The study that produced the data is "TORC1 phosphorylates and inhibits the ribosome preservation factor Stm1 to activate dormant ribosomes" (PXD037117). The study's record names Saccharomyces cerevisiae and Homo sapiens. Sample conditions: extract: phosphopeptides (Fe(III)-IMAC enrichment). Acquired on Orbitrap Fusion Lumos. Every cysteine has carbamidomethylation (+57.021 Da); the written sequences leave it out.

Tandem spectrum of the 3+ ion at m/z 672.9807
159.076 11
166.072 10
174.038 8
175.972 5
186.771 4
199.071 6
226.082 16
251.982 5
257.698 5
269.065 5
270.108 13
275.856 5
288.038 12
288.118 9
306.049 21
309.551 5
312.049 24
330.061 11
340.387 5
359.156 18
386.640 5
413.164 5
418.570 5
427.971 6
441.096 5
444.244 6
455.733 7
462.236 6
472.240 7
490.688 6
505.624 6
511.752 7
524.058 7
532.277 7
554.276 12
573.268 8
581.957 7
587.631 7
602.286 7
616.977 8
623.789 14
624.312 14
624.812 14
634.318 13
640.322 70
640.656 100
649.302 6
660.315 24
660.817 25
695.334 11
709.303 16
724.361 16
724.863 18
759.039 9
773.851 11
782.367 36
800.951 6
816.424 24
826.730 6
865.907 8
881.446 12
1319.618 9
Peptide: ASEALKPDS(ph)QKSYAEQGK - 0.98
Precursor neutral mass: 2015.920 Da
Order not fixed by the main ion series: P7-Q10, A14-K18
Annotated peaks:
- b2, 159.076
- b3-18, 270.108
- b3, 288.118
- b4, 359.156
- a5, 444.244
- y8^2+, 455.733
- b5, 472.240
- y5, 532.277
- y10-98^2+, 554.276
- precursor-98^3+, 640.322
- precursor-98^3+ iso1, 640.656
- y17^3+, 649.302
- y12-98^2+, 660.315
- y12-98^2+ iso1, 660.817
- y6, 695.334
- y12^2+, 709.303
- y13-98^2+, 724.361
- y13-98^2+ iso1, 724.863
- y7, 782.367
- y15-98^2+, 816.424
- b9-98, 881.446
- y12-98, 1319.618